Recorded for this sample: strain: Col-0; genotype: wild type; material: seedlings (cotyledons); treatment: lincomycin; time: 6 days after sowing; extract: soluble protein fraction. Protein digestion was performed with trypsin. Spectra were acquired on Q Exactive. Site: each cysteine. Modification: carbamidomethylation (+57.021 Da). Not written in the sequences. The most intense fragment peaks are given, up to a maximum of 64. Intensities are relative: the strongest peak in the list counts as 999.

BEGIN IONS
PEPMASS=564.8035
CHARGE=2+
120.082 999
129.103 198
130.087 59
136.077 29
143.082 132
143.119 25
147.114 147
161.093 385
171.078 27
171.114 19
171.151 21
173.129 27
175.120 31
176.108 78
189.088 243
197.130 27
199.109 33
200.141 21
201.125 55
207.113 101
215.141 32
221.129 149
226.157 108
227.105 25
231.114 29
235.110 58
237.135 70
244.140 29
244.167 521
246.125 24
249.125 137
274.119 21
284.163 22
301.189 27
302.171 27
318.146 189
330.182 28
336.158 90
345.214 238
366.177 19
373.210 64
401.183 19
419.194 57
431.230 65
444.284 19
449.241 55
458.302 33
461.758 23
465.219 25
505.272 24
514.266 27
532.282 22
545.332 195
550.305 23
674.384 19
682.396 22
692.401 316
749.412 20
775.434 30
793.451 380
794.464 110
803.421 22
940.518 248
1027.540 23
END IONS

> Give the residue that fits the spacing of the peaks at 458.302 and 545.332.
The step is 87.030; serine (S) has residue mass 87.032 and matches it.

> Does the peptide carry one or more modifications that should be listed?
No reportable modification.

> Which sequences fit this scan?
TSFTFSITPK 99%

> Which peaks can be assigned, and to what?
| m/z | ion |
|---|---|
| 120.082 | immonium F |
| 244.167 | y2 |
| 161.093 | a2 |
| 793.451 | y7 |
| 692.401 | y6 |
| 940.518 | y8 |
| 189.088 | b2 |
| 345.214 | y3 |
| 129.103 | y1-18 |
| 545.332 | y5 |
| 318.146 | b3-18 |
| 221.129 | internal-FT-28 |
| 147.114 | y1 |
| 249.125 | internal-FT |
| 226.157 | y2-18 |
| 207.113 | internal-SF-28 |
| 336.158 | b3 |
| 130.087 | y1-17 |
| 235.110 | internal-SF |
| 419.194 | b4-18 |
| 201.125 | internal-SI |
| 449.241 | internal-TFSI |
| 199.109 | internal-TP |
| 458.302 | y4 |
| 215.141 | internal-IT |
| 775.434 | y7-18 |
| 231.114 | internal-FT-18 |
| 171.078 | b2-18 |
| 197.130 | internal-IT-18 |
| 173.129 | internal-SI-28 |
| 302.171 | internal-SIT |
| 505.272 | y9-18^2+ |
| 1027.540 | y9 |
| 461.758 | y8-18^2+ |
| 284.163 | internal-SIT-18 |
| 171.114 | internal-TP-28 |
| 674.384 | y6-18 |

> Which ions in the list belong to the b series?
b2 and b3.

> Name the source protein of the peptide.
Lectin-like protein At1g53070 (At1g53070, Q9LNN2), residues 93 to 102.